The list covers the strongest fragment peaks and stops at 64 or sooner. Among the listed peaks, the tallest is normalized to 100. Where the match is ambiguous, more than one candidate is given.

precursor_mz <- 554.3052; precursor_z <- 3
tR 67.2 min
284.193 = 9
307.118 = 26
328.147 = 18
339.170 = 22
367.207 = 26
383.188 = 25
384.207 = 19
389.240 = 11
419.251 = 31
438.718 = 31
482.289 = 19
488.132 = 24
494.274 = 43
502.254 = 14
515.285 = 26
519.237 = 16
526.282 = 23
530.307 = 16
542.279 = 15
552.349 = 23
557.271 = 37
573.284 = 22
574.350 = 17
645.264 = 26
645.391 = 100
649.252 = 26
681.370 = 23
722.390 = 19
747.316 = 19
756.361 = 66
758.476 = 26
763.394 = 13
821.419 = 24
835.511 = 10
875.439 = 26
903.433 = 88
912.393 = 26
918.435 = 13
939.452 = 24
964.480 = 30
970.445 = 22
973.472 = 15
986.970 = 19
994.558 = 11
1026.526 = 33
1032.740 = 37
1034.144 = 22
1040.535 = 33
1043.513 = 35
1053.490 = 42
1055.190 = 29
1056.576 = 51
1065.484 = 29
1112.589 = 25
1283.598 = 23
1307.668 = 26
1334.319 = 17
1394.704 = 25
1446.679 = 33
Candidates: {"SGLHVFDFLANSILK": "90%"}
Modified residues: none
Molecular formula: C78H121N19O21
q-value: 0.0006
Observed mass: 1659.894 Da
Peak annotations:
645.391 → y6
903.433 → b8
756.361 → b7
494.274 → b5
758.476 → y7
875.439 → a8
574.350 → y5

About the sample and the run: Sample species: Arabidopsis thaliana. Sample details: extract: IgG bead affinity purification, in-gel tryptic digest. The protease here was trypsin. Note that the instrument was maXis.